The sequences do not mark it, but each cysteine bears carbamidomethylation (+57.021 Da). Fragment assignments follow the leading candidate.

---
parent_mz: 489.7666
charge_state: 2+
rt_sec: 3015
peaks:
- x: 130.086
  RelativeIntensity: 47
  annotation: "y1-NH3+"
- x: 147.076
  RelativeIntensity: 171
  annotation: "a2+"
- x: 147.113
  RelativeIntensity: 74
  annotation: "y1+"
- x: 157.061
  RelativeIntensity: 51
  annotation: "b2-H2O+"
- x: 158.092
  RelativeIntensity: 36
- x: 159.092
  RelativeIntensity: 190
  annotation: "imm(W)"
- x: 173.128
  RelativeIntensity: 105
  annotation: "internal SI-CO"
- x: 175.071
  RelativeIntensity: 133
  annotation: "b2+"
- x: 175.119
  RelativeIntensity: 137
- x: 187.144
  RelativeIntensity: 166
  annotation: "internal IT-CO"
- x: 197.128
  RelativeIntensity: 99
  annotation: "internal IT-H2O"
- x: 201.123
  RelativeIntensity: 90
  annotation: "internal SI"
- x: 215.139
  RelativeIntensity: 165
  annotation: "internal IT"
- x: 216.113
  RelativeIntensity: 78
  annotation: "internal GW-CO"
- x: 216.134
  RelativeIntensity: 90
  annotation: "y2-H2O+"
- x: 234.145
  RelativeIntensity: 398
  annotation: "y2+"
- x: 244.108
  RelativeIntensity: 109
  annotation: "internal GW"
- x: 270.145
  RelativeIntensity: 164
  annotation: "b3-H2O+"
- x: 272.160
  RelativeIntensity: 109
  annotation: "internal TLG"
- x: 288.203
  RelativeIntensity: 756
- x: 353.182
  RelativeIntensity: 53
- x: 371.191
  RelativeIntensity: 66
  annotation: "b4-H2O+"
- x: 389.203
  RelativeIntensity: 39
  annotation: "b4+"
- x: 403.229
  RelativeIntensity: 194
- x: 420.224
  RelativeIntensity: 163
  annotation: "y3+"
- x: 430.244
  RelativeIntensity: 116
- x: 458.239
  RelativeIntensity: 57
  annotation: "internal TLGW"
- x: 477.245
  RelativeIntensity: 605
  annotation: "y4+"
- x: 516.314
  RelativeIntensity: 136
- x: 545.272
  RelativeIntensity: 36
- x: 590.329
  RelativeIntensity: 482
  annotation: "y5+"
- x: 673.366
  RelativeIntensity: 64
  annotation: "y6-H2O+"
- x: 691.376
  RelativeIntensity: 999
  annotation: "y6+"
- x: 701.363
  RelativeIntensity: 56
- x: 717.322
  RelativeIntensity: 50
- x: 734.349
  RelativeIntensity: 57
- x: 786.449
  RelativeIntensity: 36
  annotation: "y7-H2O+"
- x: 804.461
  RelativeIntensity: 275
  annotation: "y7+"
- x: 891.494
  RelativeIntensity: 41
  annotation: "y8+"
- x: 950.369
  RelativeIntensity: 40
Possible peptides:
  SSITLGWSK 0.99
PTMs: none | Chemical formula: C44H71N11O14 | Precursor mass error: +0.5 ppm | Intensity explained: 75% | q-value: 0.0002 | Source protein: Titin (Ttn, A2ASS6) | Protein's organism: Mus musculus | Order taken from the database: none

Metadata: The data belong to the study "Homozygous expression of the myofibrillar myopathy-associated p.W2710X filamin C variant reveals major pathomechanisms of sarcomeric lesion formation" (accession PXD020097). Species of origin: Mus musculus. Experimental condition: material: soleus muscle fiber sarcoplasm, laser-microdissected; extract: tryptic digest. Digestion protease: trypsin. Spectra were acquired on Q Exactive.